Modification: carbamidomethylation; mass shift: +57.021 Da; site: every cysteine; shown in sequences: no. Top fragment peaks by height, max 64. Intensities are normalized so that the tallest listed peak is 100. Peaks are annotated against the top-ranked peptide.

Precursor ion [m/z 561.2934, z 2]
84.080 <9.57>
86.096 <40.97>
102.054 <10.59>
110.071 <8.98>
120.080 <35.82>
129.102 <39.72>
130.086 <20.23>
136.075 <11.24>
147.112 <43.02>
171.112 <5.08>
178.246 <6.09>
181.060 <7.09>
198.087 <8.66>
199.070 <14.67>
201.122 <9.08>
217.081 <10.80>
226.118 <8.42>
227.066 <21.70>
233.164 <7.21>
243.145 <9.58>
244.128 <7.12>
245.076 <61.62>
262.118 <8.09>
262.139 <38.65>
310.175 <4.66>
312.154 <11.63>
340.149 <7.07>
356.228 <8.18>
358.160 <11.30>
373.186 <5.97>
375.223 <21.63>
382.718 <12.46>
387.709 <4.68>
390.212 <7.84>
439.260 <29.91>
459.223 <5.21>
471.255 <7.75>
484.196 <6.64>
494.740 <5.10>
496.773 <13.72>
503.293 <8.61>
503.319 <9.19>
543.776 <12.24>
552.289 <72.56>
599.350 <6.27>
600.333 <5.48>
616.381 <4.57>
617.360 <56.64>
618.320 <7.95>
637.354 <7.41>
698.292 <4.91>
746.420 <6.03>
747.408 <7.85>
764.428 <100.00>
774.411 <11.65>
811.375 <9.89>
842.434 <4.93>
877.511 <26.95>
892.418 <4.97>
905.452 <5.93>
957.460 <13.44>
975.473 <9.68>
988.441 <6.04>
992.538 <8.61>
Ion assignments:
immonium K-NH3	84.080
immonium L/I	86.096
a1	102.054
immonium F	120.080
y1-H2O	129.102
y1-NH3	130.086
y1	147.112
a2	217.081
b2-H2O	227.066
internal NK	243.145
y2-H2O	244.128
b2	245.076
internal FN	262.118
y2	262.139
b3-H2O	340.149
internal NKI	356.228
b3	358.160
y3	375.223
y6++	382.718
internal FNK	390.212
y7++	439.260
internal NKID	471.255
y8++	496.773
internal IFNK	503.293
y4	503.319
p-H2O++	552.289
y5-H2O	599.350
y5-NH3	600.333
y5	617.360
y6-H2O	746.420
y6-NH3	747.408
y6	764.428
b7-H2O	842.434
y7	877.511
b8-H2O	957.460
b8	975.473
y8	992.538
Best match: EDIFNKIDK, 99%
Calculated mass: 1120.5764 Da | Explained intensity: 80% | Bond coverage: 8 of 8 | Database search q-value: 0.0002 | Taxon: Prevotella intermedia | Precursor neutral mass: 1120.572 Da | Order not fixed by the main ion series: none

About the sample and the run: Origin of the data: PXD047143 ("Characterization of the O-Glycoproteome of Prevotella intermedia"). Taxonomy: Prevotella intermedia ATCC 25611 = DSM 20706. Conditions of this sample: strain: ATCC 25611. The digest was prepared with trypsin. Source instrument: Orbitrap Fusion Lumos.